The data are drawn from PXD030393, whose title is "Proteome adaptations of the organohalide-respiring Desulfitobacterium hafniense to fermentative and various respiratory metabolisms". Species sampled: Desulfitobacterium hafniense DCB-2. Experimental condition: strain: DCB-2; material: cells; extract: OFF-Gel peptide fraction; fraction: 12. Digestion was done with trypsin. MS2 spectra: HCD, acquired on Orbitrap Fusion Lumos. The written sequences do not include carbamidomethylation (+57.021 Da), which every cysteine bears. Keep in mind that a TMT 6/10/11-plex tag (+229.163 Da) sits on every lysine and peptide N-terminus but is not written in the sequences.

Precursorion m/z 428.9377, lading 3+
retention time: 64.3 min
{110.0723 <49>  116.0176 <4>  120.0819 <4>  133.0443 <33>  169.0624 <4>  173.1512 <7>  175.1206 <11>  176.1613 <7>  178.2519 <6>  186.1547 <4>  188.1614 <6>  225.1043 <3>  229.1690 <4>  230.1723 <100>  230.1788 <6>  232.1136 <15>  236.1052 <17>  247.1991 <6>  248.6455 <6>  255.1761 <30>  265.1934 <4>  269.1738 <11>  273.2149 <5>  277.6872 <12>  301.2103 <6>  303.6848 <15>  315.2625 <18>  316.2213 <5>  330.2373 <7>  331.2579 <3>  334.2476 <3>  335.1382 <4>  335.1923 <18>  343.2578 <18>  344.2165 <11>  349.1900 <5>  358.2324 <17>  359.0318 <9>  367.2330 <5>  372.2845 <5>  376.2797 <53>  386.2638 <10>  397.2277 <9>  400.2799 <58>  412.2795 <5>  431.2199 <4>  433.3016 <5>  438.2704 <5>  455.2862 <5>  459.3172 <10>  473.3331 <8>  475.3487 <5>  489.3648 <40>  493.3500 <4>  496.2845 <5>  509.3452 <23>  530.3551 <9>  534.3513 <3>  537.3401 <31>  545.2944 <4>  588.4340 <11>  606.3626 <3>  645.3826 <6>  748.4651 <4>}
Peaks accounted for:
y1+	376.2797
y2+	489.3648
y3+	588.4340
y4+	748.4651
b1+	343.2578
b2+	400.2799
b3+	537.3401
b3++	269.1738
b4++	349.1900
a1+	315.2625
a2+	372.2845
a3+	509.3452
immonium H	110.0723
immonium C(cam)	133.0443
tag ion	230.1723
Peptide matches:
1. IGHCVLK - secure, 99%
Chemical formula: C52[13C]8H103N13[15N]2O13S
Mass error: +9.6 ppm
Share of listed intensity explained: 56%
Source protein: NADPH-dependent FMN reductase (Dhaf_1125, B8FZW1)
Neutral mass: 1283.791 Da